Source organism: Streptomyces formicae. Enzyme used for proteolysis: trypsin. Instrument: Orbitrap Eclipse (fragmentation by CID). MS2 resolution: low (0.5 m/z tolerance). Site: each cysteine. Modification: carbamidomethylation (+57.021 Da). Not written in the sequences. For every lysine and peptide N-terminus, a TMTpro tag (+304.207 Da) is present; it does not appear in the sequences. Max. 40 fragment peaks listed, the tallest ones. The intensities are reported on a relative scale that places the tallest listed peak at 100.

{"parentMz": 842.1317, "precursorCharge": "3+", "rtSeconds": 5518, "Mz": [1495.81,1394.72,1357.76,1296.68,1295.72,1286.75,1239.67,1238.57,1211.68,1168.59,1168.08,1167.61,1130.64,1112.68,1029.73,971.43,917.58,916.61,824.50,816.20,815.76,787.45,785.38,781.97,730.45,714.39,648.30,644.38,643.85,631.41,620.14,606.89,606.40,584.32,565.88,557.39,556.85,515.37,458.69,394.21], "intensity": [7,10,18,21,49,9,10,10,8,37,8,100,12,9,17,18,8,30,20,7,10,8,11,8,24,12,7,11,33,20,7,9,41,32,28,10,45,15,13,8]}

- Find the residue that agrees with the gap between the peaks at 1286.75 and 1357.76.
  For a gap of 71.01, the match is alanine (A), with residue mass 71.04.

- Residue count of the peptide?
  It has 21 residues.

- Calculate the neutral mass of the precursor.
  The expression (m/z − 1.00728) × 3 evaluates to 2523.373 Da.

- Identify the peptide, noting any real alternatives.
  VVQVGEITVGAPVWASIDSHR [very high, 99%]

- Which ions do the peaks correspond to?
  714.39	y6
785.38	y7
971.43	y8
1167.61	y10
584.32	y10++
1238.57	y11
620.14	y11++
1295.72	y12
648.30	y12++
1394.72	y13
1495.81	y14
631.41	b3
730.45	b4
787.45	b5
394.21	b5++
916.61	b6
1029.73	b7
515.37	b7++
1130.64	b8
565.88	b8++
1286.75	b10
643.85	b10++
1357.76	b11
1112.68	b8-H2O
1211.68	b9-H2O
917.58	b6 isotope
1239.67	y11 isotope
1296.68	y12 isotope

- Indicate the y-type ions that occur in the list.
  y6, y7, y8, y10, y11, y12, y13 and y14.